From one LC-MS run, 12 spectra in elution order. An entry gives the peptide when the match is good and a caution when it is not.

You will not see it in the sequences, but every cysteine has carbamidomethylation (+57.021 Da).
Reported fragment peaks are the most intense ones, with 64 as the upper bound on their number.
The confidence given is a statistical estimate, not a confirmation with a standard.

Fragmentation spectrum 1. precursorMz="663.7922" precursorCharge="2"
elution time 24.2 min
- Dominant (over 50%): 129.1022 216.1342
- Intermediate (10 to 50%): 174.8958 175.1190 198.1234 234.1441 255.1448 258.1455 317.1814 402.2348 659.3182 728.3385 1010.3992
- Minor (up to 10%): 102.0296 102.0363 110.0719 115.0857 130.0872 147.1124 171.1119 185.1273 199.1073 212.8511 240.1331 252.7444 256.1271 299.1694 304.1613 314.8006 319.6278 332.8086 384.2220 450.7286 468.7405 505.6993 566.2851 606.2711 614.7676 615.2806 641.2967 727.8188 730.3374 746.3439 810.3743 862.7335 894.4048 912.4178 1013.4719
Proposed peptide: SKTPSS[Phospho]PCPASK
Posterior probability: 75%
Other contenders: SKTPS[Phospho]SPCPASK (confidence 25%)
Ion assignments for the leading candidate:
147.11: y1
234.14: y2
402.23: y4
659.32: y6
1010.40: y9
505.70: y9++
216.13: b2
317.18: b3
129.10: y1-H2O
130.09: y1-NH3
384.22: y4-H2O
728.34: y7-H3PO4
912.42: y9-H3PO4
1013.47: y10-H3PO4
198.12: b2-H2O
199.11: b2-NH3
299.17: b3-H2O
256.13: internal-PAS

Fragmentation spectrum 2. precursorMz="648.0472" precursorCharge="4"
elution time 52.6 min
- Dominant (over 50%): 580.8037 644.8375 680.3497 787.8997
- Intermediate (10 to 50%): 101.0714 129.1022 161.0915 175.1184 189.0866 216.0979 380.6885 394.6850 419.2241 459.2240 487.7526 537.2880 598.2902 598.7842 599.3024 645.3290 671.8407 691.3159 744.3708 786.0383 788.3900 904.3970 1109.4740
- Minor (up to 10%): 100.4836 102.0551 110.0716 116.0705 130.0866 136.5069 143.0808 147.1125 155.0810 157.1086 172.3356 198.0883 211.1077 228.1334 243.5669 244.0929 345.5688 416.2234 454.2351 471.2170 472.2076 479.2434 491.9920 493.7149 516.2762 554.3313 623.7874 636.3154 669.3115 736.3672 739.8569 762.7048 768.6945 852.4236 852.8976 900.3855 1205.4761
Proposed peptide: TSNRYS[Phospho]PESQAQSVHHQRPGSR
Posterior probability: 98%
Modifications: phosphorylation on S6; Theoretical neutral mass: 2588.1630 Da; Stretches of unproven order: T1-S2, N3-R4, Y5-P7, S9-Q10, H16-R18, P19-S21
Ion assignments:
175.12: y1
416.22: y4
419.22: y7++
487.75: y8++
537.29: y9++
580.80: y10++
644.84: y11++
680.35: y12++
787.90: y14++
852.42: y15++
189.09: b2
459.22: b4
157.11: y1-H2O
479.24: y8-NH3++
636.32: y11-NH3++
671.84: y12-NH3++
691.32: b6-H3PO4
394.69: b7-H3PO4++
161.09: a2
155.08: internal-PG
198.09: internal-SQ-H2O
216.10: internal-SQ
101.07: imm(Q)
102.06: imm(E)
110.07: imm(H)

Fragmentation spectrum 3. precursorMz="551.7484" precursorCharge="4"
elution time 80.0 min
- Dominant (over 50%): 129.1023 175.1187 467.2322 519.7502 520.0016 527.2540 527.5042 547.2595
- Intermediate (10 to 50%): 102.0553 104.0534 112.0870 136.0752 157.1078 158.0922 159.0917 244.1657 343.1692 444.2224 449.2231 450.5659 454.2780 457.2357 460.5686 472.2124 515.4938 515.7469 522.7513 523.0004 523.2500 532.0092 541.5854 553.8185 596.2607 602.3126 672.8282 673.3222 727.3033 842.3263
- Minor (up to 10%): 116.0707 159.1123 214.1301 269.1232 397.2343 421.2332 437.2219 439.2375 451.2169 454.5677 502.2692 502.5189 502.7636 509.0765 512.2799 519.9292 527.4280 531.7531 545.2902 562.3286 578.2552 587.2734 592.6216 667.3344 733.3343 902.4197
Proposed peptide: RGPSS[Phospho]PRRPYQDMEYER
Posterior probability: 50%
Other contenders: RGPS[Phospho]SPRRPYQDMEYER (confidence 30%); RGPSSPRRPY[Phospho]QDMEYER (confidence 10%)
Ion assignments for the leading candidate:
175.12: y1
467.23: y3
596.26: y4
727.30: y5
842.33: y6
547.26: y12+++
214.13: b2
157.11: y1-H2O
158.09: y1-NH3
449.22: y3-H2O
578.26: y4-H2O
672.83: b11-H2O++
673.32: b11-NH3++
527.25: prec-H3PO4++++
102.06: imm(E)
104.05: imm(M)
112.09: imm(R-NH3)
136.08: imm(Y)
527.50: prec-H3PO4++++ isotope

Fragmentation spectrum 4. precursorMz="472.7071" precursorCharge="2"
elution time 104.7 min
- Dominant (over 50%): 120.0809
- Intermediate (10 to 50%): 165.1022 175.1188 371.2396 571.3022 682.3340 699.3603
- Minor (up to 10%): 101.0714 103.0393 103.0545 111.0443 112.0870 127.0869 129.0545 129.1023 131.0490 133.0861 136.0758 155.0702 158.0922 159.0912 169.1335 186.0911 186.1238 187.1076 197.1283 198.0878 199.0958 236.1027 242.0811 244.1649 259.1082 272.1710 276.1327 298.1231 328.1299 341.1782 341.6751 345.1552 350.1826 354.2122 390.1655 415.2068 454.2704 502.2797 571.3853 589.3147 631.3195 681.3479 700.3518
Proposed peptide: FQS[Phospho]MPVR
Posterior probability: 99%
Modifications: phosphorylation on S3; Theoretical neutral mass: 943.3987 Da; Stretches of unproven order: F1-Q2, P5-V6
Ion assignments:
175.12: y1
371.24: y3
502.28: y4
276.13: b2
158.09: y1-NH3
354.21: y3-NH3
571.30: y5-H3PO4
699.36: y6-H3PO4
350.18: y6-H3PO4++
390.17: y6-H2O++
259.11: b2-NH3
345.16: b3-H3PO4
169.13: internal-PV-CO
197.13: internal-PV
101.07: imm(Q)
112.09: imm(R-NH3)
120.08: imm(F)

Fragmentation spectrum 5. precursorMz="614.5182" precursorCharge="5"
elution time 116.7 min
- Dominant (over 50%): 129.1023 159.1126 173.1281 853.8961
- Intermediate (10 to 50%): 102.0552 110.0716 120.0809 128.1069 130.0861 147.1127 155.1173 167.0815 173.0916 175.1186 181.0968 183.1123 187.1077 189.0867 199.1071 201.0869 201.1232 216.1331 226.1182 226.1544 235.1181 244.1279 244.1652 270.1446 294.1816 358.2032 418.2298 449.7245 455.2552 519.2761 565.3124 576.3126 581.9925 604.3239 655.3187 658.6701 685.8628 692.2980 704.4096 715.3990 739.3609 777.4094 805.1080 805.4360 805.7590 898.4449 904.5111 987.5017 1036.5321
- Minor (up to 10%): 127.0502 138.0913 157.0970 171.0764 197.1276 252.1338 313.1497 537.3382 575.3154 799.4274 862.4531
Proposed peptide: VTSVGNPTIKPHSVPS[Phospho]HTLPSHPVTPSSK
Posterior probability: 65%
Other contenders: VTSVGNPTIKPHSVPSHT[Phospho]LPSHPVTPSSK (confidence 15%); other (confidence 20%)
Ion assignments for the leading candidate:
147.11: y1
418.23: y4
519.28: y5
715.40: y7
358.20: y7++
1036.53: y10
575.32: y11++
201.12: b2
129.10: y1-H2O
130.09: y1-NH3
216.13: y2-H2O
685.86: y13-NH3++
777.41: y15-H3PO4++
183.11: b2-H2O
270.14: b3-H2O
739.36: b8-NH3
173.13: a2
226.12: internal-SVG-H2O
244.13: internal-SVG
313.15: internal-NPT
537.34: internal-PTIKP
110.07: imm(H)

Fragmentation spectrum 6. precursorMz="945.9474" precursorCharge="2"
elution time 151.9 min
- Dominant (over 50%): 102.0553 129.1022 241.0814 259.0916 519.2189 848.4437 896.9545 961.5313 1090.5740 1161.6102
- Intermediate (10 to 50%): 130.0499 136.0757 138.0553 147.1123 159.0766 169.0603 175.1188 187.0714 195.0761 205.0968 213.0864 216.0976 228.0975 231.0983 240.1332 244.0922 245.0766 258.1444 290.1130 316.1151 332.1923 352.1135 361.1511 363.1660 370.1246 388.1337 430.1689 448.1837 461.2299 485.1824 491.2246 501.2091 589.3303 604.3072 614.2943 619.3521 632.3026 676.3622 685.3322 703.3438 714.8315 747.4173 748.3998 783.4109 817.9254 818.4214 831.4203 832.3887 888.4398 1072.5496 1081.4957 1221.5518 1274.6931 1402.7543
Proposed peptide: TGS[Phospho]YGALAEITASKEGQK
Posterior probability: 95%
Modifications: phosphorylation on S3; Theoretical neutral mass: 1889.8772 Da; Stretches of unproven order: T1-G2, G5-A6, T11-A12, K14-E15, G16-Q17
Ion assignments:
147.11: y1
332.19: y3
589.33: y5
676.36: y6
848.44: y8
961.53: y9
1090.57: y10
1161.61: y11
1274.69: y12
1402.75: y14
783.41: y15++
159.08: b2
129.10: y1-H2O
258.14: y2-NH3
831.42: y8-NH3
817.93: y16-H3PO4++
228.10: b3-H3PO4
448.18: b5-H3PO4
519.22: b6-H3PO4
632.30: b7-H3PO4
703.34: b8-H3PO4
832.39: b9-H3PO4
896.95: prec-H3PO4++
169.06: internal-EG-H2O
187.07: internal-EG
102.06: imm(E)
136.08: imm(Y)
818.42: y16-H3PO4++ isotope

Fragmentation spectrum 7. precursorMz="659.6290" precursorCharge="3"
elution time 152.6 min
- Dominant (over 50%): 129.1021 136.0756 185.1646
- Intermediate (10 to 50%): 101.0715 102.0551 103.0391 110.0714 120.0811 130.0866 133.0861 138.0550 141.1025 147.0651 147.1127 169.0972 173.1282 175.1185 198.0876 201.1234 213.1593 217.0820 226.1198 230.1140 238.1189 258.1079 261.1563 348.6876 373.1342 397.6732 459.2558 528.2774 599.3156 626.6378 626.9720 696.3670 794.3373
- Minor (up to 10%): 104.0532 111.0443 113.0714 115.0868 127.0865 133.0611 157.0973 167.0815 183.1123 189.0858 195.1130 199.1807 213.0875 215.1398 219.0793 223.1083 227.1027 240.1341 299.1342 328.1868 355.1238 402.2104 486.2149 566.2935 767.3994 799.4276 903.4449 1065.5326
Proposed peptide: VLDTSSLTQS[Phospho]APAS[Phospho]PTNK
Posterior probability: 45%
Other contenders: VLDTSSLT[Phospho]QSAPAS[Phospho]PTNK (confidence 30%); VLDTSS[Phospho]LTQSAPAS[Phospho]PTNK (confidence 10%); VLDTS[Phospho]SLTQSAPAS[Phospho]PTNK (confidence 5%)
Ion assignments for the leading candidate:
147.11: y1
261.16: y2
459.26: y4
794.34: y7
397.67: y7++
213.16: b2
328.19: b3
129.10: y1-H2O
130.09: y1-NH3
528.28: y5-H3PO4
599.32: y6-H3PO4
696.37: y7-H3PO4
348.69: y7-H3PO4++
767.40: y8-H3PO4
799.43: b8-H2O
185.16: a2
626.97: prec-H3PO4+++
240.13: internal-APA
101.07: imm(Q)

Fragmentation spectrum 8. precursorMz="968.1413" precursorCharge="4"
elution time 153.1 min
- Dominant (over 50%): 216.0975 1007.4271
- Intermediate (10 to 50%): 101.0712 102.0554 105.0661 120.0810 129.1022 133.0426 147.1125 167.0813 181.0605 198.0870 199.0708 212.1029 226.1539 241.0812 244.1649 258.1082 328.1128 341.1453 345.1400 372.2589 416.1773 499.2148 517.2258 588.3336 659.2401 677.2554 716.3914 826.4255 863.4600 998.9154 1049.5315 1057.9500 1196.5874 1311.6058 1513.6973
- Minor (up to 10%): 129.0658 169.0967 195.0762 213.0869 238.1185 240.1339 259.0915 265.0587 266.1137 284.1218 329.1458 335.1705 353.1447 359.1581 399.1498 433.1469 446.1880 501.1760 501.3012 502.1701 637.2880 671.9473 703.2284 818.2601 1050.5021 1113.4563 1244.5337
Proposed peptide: SQEATCPS[Phospho]PASSGASQETPNECSDDFGEFQSEKPK
Posterior probability: 45%
Other contenders: SQEATCPSPAS[Phospho]SGASQETPNECSDDFGEFQSEKPK (confidence 15%); SQEATCPSPASS[Phospho]GASQETPNECSDDFGEFQSEKPK (confidence 15%); SQEATCPSPASSGAS[Phospho]QETPNECSDDFGEFQSEKPK (confidence 15%)
Ion assignments for the leading candidate:
147.11: y1
244.16: y2
372.26: y3
501.30: y4
588.33: y5
716.39: y6
863.46: y7
1049.53: y9
1196.59: y10
1007.43: y17++
671.95: y17+++
1057.95: y18++
216.10: b2
345.14: b3
416.18: b4
517.23: b5
677.26: b6
129.10: y1-H2O
226.15: y2-H2O
998.92: y17-NH3++
1113.46: y19-H2O++
198.09: b2-H2O
199.07: b2-NH3
328.11: b3-NH3
399.15: b4-NH3
499.21: b5-H2O
659.24: b6-H2O
129.07: internal-GA
169.10: internal-PA
212.10: internal-PN
258.11: internal-QE
265.06: internal-PS[Phospho]
329.15: internal-QEA
341.15: internal-PNE
359.16: internal-QET
433.15: internal-PS[Phospho]PA
446.19: internal-SQET
501.18: internal-PNEC
101.07: imm(Q)
102.06: imm(E)
120.08: imm(F)
133.04: imm(C(cam))

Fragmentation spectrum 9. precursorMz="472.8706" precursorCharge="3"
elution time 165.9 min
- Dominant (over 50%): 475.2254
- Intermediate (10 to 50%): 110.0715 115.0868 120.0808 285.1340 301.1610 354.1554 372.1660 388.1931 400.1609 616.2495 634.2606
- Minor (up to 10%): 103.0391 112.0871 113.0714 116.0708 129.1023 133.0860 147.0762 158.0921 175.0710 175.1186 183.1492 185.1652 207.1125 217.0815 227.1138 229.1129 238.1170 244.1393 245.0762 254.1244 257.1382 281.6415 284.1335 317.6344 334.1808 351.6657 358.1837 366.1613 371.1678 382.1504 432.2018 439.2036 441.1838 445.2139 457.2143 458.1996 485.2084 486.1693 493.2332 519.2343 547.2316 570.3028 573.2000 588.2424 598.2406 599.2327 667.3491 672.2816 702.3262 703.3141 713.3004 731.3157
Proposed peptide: SFHFDPLSSGS[Phospho]R
Posterior probability: 95%
Modifications: phosphorylation on S11; Theoretical neutral mass: 1415.5871 Da; Stretches of unproven order: S1-H3, S9-S11
Ion assignments:
175.12: y1
486.17: y4
573.20: y5
372.17: b3
519.23: b4
634.26: b5
317.63: b5++
731.32: b6
366.16: b6++
158.09: y1-NH3
244.14: y2-H3PO4
301.16: y3-H3PO4
388.19: y4-H3PO4
475.23: y5-H3PO4
238.12: y5-H3PO4++
354.16: b3-H2O
616.25: b5-H2O
713.30: b6-H2O
457.21: b8-H2O++
207.11: a2
703.31: a6
147.08: internal-SS-CO
175.07: internal-SS
257.14: internal-FH-CO
285.13: internal-FH
400.16: internal-HFD
432.20: internal-FHF
547.23: internal-FHFD
110.07: imm(H)
112.09: imm(R-NH3)
120.08: imm(F)

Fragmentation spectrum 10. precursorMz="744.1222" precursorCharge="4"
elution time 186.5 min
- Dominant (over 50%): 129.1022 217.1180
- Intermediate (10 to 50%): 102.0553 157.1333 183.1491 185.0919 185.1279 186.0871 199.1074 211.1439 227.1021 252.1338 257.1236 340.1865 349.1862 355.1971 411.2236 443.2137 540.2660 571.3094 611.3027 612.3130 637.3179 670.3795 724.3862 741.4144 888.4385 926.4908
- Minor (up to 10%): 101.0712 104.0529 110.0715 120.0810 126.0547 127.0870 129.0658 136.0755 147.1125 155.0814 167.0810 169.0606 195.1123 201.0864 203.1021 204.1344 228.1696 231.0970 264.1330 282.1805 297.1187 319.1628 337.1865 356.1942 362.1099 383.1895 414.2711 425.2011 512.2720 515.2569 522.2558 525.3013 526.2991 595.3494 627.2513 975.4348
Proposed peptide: ALPLEAEPPPGPPS[Phospho]PSVTTEGQAVKPEPT
Posterior probability: 65%
Other contenders: ALPLEAEPPPGPPSPS[Phospho]VTTEGQAVKPEPT (confidence 10%); ALPLEAEPPPGPPSPSVT[Phospho]TEGQAVKPEPT (confidence 5%); ALPLEAEPPPGPPSPSVTT[Phospho]EGQAVKPEPT (confidence 5%)
Ion assignments for the leading candidate:
217.12: y2
443.21: y4
571.31: y5
670.38: y6
741.41: y7
926.49: y9
185.13: b2
282.18: b3
595.35: b6
724.39: b7
102.06: y1-H2O
199.11: y2-H2O
425.20: y4-H2O
157.13: a2
252.13: internal-PPG
257.12: internal-GQA
337.19: internal-KPE-H2O
340.19: internal-PLE
349.19: internal-PPPG
355.20: internal-KPE
356.19: internal-GQAV
362.11: internal-PPS[Phospho]
411.22: internal-PLEA
540.27: internal-PLEAE
637.32: internal-PLEAEP
101.07: imm(Q)

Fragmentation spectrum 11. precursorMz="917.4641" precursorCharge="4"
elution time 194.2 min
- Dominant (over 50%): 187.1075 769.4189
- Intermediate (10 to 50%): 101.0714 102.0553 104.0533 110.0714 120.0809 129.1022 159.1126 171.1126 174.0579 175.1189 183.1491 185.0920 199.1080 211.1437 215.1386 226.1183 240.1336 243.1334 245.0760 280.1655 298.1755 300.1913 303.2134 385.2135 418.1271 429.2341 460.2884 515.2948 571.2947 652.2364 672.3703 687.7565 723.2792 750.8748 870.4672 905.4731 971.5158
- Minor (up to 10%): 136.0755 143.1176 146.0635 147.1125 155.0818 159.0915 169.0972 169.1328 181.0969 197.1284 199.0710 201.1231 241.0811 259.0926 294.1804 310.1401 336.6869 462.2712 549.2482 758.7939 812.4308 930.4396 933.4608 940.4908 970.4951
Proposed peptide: SVIEPLPVT[Phospho]PTRDVATSPISPTENNTTPPDALTR
Posterior probability: 30%
Other contenders: SVIEPLPVTPTRDVATS[Phospho]PISPTENNTTPPDALTR (confidence 30%); SVIEPLPVTPTRDVATSPIS[Phospho]PTENNTTPPDALTR (confidence 20%); other (confidence 20%)
Ion assignments for the leading candidate:
175.12: y1
460.29: y4
672.37: y6
336.69: y6++
769.42: y7
385.21: y7++
870.47: y8
971.52: y9
187.11: b2
300.19: b3
429.23: b4
169.10: b2-H2O
159.11: a2
280.17: internal-SPI-H2O
298.18: internal-SPI
310.14: internal-PPD
102.06: imm(E)

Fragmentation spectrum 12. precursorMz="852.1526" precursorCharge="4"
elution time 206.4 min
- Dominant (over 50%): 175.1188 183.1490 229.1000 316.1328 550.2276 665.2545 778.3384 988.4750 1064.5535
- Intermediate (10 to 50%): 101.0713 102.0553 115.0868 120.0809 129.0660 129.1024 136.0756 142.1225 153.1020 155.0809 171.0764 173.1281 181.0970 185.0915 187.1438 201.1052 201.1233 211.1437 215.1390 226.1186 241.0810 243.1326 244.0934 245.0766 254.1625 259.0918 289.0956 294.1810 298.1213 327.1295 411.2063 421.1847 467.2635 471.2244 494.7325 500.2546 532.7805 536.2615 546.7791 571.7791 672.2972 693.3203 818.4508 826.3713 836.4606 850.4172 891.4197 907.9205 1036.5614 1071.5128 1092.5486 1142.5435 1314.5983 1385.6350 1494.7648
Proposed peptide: LTPRPSPSPMIESTPMSIAGDAT[Phospho]PLLDEMDR
Posterior probability: 99%
Modifications: phosphorylation on T23; Theoretical neutral mass: 3404.5703 Da; Stretches of unproven order: L1-T2, P3-S8, I11-T14, P15-T23, M29-D30
Ion assignments:
175.12: y1
421.18: y3
550.23: y4
665.25: y5
778.34: y6
891.42: y7
988.48: y8
215.14: b2
836.46: b8
467.26: b9++
1064.55: b10
532.78: b10++
1494.76: b14
1071.51: y9-H3PO4
536.26: y9-H3PO4++
1142.54: y10-H3PO4
571.78: y10-H3PO4++
1314.60: y12-H3PO4
1385.64: y13-H3PO4
693.32: y13-H3PO4++
294.18: b3-H2O
818.45: b8-H2O
187.14: a2
1036.56: a10
101.07: internal-AG-CO
129.07: internal-AG
173.13: internal-SI-CO
183.15: internal-PL-CO
185.09: internal-PS
201.11: internal-PM-CO
201.12: internal-SI
211.14: internal-PL
229.10: internal-PM
243.13: internal-IE
244.09: internal-AGD
245.08: internal-DE
254.16: internal-PR
298.12: internal-SPM-H2O
316.13: internal-SPM
471.22: internal-PMIE
500.25: internal-PMSIA
102.06: imm(E)

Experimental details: Taxon: Homo sapiens. The sample: health: multiple myeloma; strain: AMO-1; extract: phosphopeptide enrichment (Fe3+-IMAC). Enzyme: trypsin. Fragmentation was carried out by HCD, with Q Exactive Plus as the instrument.